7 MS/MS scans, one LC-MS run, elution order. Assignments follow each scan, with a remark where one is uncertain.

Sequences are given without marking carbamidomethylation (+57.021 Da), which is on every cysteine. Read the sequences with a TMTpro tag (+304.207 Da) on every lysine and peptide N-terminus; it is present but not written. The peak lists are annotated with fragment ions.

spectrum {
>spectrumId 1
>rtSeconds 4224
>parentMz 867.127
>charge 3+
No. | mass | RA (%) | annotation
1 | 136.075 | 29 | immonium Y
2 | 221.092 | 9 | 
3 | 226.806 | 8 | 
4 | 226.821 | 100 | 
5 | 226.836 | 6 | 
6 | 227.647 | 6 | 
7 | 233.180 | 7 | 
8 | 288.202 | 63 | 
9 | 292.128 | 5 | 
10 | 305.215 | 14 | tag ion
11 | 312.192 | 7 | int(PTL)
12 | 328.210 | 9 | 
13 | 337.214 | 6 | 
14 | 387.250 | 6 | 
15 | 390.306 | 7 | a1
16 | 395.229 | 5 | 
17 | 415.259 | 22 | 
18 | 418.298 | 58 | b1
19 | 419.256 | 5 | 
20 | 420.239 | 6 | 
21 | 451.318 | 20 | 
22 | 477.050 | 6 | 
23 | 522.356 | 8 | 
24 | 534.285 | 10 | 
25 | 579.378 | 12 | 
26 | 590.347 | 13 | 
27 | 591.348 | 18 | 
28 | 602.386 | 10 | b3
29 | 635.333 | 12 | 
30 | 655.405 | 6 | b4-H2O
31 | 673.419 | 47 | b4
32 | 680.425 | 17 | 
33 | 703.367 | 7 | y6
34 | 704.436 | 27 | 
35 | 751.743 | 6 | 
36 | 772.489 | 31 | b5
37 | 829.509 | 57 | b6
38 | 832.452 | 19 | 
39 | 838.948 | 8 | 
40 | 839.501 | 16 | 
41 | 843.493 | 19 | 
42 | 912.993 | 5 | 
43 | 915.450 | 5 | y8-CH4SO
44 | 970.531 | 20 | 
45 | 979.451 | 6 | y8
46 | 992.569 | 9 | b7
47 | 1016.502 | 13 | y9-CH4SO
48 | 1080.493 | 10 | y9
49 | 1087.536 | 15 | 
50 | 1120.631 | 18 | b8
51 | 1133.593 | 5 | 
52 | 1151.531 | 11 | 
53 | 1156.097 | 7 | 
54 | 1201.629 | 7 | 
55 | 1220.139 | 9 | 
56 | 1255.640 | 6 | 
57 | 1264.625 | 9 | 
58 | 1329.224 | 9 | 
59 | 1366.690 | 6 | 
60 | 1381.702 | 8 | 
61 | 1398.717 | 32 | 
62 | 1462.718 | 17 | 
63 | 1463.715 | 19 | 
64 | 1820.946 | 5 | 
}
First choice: IPSAVGYQPTLSTEM(ox)GTLQER as its M+1 isotope
Probability: 0.85
Other contenders: none
Calculated mass: 2597.3332 Da
Intensity explained: 33%
Species: Bdellovibrio bacteriovorus
Precursor neutral mass: 2598.359 Da (M+1 peak)
Residues whose order the peaks leave open: P2-S3, P9-S12, E14-M15, G16-R21

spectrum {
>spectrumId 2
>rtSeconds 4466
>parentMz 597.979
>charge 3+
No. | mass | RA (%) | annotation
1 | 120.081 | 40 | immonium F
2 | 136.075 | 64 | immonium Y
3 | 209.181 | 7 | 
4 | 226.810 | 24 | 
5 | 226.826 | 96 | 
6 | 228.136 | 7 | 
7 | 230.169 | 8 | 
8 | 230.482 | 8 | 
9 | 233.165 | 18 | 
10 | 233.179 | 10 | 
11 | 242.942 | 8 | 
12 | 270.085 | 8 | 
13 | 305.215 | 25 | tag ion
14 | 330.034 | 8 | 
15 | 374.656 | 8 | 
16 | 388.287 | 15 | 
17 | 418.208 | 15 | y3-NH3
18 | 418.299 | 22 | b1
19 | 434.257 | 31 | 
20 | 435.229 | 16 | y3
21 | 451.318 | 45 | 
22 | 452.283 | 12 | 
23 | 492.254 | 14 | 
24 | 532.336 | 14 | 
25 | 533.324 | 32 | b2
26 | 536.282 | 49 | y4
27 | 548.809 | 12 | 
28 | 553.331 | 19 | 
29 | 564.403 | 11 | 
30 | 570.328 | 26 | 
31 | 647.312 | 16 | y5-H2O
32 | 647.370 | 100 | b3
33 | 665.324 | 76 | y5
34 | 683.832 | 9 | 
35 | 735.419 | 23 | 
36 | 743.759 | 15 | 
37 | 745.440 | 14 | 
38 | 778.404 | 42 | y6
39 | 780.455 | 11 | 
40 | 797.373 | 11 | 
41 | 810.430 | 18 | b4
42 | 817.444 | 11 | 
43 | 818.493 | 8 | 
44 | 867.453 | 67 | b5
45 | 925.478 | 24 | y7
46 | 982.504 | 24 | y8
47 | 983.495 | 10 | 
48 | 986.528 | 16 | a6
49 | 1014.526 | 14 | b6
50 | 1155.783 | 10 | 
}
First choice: IN(deam)NYGFIETPYR
Probability: 0.70
Other contenders: INN(deam)YGFIETPYR, 0.30
Species: Bdellovibrio bacteriovorus
Precursor neutral mass: 1790.915 Da

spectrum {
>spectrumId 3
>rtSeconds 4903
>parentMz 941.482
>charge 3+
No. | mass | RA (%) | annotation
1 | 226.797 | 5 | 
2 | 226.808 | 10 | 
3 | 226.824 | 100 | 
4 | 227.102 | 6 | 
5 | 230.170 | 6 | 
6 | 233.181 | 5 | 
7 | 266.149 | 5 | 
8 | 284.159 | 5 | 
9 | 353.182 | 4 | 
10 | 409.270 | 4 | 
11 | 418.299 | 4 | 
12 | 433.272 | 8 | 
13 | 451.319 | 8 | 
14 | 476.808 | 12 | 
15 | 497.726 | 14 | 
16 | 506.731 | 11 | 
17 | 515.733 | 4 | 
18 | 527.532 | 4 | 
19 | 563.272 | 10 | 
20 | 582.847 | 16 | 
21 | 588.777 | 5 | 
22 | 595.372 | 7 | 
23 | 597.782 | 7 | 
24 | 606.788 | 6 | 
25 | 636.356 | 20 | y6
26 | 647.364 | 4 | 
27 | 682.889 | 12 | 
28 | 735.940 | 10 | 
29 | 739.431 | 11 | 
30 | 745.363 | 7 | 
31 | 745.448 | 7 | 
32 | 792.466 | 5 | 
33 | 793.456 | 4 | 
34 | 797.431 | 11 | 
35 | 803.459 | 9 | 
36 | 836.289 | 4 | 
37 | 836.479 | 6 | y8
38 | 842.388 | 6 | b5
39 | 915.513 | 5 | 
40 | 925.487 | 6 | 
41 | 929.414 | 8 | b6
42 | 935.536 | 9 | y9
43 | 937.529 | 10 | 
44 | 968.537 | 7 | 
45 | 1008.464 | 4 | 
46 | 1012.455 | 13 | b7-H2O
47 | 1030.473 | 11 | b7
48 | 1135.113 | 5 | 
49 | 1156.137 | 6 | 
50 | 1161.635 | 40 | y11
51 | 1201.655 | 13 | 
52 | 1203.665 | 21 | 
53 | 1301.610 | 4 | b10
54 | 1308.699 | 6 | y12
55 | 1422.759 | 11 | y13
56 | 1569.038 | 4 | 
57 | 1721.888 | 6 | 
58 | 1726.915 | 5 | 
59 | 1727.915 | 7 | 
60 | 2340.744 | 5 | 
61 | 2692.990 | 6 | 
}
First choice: YSDN(deam)GSTLSAVNFPEVSLPLHGGR
Probability: 0.80
Other contenders: none
Precursor neutral mass: 2821.424 Da

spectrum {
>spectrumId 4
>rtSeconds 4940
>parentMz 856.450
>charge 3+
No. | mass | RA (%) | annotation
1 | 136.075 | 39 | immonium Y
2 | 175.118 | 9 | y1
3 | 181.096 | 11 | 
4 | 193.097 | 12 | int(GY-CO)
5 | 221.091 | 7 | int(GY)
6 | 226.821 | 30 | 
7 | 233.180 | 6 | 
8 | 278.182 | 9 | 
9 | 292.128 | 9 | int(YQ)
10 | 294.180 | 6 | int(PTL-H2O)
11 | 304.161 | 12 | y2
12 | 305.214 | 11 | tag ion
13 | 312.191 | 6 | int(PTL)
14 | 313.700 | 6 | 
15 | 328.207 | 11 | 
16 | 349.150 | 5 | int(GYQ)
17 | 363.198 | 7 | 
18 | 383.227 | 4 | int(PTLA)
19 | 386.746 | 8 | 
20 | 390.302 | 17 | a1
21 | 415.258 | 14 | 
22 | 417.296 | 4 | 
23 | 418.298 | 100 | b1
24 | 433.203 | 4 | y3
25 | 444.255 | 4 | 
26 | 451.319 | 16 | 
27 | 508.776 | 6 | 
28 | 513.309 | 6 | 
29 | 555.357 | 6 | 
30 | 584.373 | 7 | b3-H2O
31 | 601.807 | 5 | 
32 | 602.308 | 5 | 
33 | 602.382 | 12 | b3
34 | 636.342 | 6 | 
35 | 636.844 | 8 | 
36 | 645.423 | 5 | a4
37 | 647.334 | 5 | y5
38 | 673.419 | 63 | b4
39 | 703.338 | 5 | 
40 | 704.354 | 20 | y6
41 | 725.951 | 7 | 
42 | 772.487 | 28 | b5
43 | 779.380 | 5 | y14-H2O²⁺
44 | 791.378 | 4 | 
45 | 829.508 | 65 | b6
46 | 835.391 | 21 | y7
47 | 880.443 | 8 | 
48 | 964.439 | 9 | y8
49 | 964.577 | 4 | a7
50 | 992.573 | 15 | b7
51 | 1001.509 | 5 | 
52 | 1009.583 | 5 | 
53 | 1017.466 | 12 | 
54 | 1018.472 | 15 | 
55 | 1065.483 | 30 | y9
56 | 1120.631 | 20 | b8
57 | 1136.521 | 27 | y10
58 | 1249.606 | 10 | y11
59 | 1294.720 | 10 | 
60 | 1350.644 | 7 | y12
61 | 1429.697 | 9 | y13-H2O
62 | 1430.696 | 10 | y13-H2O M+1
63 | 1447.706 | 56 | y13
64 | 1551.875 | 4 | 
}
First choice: IPSAVGYQPTLATEMGTLQ(deam)ER
Probability: 0.99
Other contenders: none
Calculated mass: 2566.3273 Da
Intensity explained: 73%
Species: Bdellovibrio bacteriovorus
Precursor neutral mass: 2566.328 Da
Residues whose order the peaks leave open: P2-S3, T17-L18

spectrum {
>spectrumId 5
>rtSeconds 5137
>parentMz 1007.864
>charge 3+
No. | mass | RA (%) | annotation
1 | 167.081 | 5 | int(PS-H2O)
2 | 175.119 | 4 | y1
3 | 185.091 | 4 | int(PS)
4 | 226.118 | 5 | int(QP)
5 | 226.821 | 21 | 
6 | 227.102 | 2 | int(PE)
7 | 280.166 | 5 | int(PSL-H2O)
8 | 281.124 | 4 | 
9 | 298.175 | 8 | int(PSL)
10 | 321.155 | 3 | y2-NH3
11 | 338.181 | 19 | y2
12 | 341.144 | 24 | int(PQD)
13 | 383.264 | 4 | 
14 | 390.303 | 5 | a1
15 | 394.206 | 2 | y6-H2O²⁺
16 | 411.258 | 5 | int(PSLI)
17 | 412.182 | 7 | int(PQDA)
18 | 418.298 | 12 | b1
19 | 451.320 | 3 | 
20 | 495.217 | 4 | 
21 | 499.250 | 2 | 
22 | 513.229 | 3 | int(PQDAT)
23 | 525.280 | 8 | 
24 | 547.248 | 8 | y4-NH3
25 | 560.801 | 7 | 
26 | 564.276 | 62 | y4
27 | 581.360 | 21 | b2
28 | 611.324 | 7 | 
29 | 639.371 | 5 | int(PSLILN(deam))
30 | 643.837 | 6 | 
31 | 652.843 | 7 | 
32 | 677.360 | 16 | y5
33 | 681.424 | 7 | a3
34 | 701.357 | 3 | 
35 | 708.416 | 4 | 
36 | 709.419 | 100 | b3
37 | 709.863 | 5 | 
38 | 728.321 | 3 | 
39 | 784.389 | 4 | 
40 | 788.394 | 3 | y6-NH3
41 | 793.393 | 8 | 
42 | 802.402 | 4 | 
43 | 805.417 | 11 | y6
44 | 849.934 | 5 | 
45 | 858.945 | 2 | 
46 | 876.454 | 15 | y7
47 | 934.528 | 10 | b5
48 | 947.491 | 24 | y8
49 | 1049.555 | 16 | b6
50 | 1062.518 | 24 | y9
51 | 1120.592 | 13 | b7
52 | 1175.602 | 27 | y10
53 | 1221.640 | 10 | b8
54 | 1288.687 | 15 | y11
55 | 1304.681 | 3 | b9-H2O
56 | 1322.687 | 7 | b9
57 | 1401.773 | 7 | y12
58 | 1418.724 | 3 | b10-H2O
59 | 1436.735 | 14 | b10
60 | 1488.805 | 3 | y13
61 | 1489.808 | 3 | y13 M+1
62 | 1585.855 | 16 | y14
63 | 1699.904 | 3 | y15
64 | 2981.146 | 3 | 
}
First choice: LYQPQDATTNPSLILN(deam)AAQIPEYR
Probability: 0.99
Other contenders: none
Calculated mass: 3020.5780 Da
Intensity explained: 83%
Precursor neutral mass: 3020.570 Da
Residues whose order the peaks leave open: P4-Q5, P21-E22

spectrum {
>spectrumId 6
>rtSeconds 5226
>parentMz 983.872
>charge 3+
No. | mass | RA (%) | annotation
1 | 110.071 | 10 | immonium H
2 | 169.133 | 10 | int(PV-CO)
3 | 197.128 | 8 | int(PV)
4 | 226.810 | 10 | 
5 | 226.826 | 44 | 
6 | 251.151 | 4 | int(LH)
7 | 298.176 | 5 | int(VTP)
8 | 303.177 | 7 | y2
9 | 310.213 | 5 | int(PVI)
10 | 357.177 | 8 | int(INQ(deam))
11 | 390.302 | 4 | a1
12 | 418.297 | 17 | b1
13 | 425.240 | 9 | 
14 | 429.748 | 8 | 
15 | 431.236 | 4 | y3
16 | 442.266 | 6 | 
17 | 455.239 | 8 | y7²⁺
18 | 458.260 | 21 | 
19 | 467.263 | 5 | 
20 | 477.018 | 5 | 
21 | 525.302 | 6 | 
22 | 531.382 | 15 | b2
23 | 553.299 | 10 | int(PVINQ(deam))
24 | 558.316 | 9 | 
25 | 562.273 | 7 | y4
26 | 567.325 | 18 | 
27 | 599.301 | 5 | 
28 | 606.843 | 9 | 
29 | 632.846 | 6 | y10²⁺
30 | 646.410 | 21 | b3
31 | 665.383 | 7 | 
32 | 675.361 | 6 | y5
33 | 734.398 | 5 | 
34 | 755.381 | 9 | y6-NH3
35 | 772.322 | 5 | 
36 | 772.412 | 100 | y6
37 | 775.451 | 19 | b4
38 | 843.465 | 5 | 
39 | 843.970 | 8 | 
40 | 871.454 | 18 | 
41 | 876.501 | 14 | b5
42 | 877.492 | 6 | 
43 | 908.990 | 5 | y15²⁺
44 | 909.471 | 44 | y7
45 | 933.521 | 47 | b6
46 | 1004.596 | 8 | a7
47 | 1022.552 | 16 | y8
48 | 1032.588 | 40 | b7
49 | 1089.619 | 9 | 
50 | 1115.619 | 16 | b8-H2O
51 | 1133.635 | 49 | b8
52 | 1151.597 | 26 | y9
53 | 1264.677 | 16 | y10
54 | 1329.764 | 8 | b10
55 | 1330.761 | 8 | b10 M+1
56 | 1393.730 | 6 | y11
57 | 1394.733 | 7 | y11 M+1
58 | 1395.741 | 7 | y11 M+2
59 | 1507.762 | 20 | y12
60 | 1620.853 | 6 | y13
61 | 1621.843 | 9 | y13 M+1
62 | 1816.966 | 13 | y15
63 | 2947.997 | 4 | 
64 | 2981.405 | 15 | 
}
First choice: LIDETGVTPVINQ(deam)IELHPLMQQR
Probability: 0.95
Other contenders: none
Calculated mass: 2948.5966 Da
Intensity explained: 73%
Precursor neutral mass: 2948.594 Da
Residues whose order the peaks leave open: P9-V10, Q22-R23

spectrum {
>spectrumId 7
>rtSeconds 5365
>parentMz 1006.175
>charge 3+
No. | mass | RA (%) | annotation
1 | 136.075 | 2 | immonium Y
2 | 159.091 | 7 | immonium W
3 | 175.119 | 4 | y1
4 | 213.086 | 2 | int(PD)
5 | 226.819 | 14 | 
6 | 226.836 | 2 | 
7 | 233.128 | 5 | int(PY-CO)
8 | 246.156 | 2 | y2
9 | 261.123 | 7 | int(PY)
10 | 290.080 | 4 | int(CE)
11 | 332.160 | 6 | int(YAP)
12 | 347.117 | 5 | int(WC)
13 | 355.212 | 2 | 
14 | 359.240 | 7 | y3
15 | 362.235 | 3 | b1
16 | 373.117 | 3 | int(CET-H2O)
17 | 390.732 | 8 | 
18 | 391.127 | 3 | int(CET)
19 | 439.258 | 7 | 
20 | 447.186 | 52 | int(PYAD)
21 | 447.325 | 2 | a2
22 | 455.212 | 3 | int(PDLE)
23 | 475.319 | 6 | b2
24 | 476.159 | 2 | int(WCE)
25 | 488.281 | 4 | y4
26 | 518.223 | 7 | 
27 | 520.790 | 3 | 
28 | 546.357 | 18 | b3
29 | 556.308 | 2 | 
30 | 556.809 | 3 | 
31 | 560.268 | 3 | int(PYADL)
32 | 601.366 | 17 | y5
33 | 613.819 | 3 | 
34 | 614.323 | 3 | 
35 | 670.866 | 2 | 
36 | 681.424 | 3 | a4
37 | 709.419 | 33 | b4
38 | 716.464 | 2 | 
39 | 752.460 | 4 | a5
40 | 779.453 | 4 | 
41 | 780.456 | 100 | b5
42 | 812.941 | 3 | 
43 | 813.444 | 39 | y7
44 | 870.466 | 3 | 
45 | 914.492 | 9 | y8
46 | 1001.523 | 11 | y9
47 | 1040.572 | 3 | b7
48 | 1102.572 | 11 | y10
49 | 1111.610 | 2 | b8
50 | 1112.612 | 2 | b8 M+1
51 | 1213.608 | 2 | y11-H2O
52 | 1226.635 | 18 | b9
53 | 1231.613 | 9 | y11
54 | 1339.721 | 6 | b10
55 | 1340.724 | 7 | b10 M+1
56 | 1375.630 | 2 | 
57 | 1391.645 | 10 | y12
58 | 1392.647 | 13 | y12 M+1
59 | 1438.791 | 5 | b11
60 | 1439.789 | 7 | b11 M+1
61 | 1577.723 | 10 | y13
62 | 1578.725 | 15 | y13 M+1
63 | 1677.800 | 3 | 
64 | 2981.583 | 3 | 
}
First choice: GLAYAPYADLVWCETSTPDLELAR as its M+1 isotope
Probability: 0.99
Other contenders: none
Calculated mass: 3014.5020 Da
Intensity explained: 87%
Precursor neutral mass: 3015.503 Da (M+1 peak)
Residues whose order the peaks leave open: P6-Y7, P18-D19

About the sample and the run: Digestion protease: trypsin. Data acquired on Orbitrap Fusion Lumos.